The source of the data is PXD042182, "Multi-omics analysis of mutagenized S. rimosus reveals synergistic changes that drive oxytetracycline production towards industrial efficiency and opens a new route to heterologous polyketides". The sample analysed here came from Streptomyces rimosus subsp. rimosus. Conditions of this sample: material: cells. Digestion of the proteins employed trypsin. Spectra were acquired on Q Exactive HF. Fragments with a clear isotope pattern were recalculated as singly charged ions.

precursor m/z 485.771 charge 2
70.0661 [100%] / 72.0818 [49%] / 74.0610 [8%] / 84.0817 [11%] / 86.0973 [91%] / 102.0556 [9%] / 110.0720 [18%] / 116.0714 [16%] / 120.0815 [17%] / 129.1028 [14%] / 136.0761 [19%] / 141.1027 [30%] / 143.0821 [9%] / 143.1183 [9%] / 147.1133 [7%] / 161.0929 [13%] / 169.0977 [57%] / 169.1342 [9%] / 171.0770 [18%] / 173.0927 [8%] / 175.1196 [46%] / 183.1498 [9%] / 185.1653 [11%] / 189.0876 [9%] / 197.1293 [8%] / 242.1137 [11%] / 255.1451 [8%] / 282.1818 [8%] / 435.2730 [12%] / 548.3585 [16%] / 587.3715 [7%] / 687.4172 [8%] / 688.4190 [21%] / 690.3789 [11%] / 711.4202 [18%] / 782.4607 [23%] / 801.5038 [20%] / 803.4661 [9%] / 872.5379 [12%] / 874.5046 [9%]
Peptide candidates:
- STAYLLFR 99%
Monoisotopic mass: 969.5284 Da; Bonds covered: 5 of 7; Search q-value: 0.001; Observed mass: 969.527 Da
Annotated peaks:
y_1 175.1196
y_3 435.2730
y_4 548.3585
y_5 711.4202
y_6 782.4607
b_2 189.0876
b_2-H2O 171.0770
b_3-H2O 242.1137
a_2 161.0929
T immonium 74.0610
L/I immonium 86.0973
F immonium 120.0815
Y immonium 136.0761